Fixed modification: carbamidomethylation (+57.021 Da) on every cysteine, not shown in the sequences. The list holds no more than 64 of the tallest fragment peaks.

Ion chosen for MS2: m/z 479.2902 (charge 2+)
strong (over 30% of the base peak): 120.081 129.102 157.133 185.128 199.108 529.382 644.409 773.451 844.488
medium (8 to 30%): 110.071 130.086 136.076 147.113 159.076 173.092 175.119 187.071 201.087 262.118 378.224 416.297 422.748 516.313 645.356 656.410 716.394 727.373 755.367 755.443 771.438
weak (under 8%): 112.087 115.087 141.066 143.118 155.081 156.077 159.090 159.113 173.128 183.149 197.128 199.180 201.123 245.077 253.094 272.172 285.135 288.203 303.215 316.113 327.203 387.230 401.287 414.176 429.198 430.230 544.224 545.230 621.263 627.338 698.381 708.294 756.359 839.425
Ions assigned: y1 +K = 147.11, y2 +R = 303.22, y3 +L = 416.30, y4 +I = 529.38, y5 +D = 644.41, y6 +E = 773.45, y6++ = 387.23, y7 +A = 844.49, y7++ = 422.75, b2 +LA = 185.13, b4 +ED = 429.20, y1-H2O = 129.10, y1-NH3 = 130.09, y6-H2O = 755.44, y6-H2O++ = 378.22, a2 = 157.13, int(AE-CO) = 173.09, int(AE) = 201.09, int(ED) = 245.08, int(AED) = 316.11, Imm-R-NH3 = 112.09
Top hit: LAEDILRK, probability 99%
Modified residues: none
Error: +0.4 ppm
Intensity explained: 58%
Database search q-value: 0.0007
Protein: small monomeric GTPase (RAB10, A6QLS9)
Protein's organism: Bos taurus
Peptide ends: one end was not made by the enzyme

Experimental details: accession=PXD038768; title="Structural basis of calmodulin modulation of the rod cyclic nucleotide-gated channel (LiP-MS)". The biological material was derived from Bos taurus. Limited proteolysis coupled to mass spectrometry (LiP-MS) was used to map structural changes in the rod cyclic nucleotide-gated channel when it binds calmodulin, directly in native bovine rod outer segment membranes. Membrane suspensions were incubated with increasing amounts of calmodulin (0-3 ug) and briefly digested with proteinase K (LiP), or mock-treated with water as trypsin-only controls, in quadruplicates. Rod outer segments in LiP buffer, calmodulin titration, 5 min proteinase K or water, boiled, deoxycholate, TCEP/iodoacetamide, trypsin/Lys-C, C18 cleanup; Easy-nLC 1200 C18 120 min gradient, Orbitrap Exploris 480, 41-window DIA; pooled DDA for library. The sample: material: rod outer segment membranes. Protease for the digest: trypsin. Recorded with HCD fragmentation (instrument: Orbitrap Exploris 480).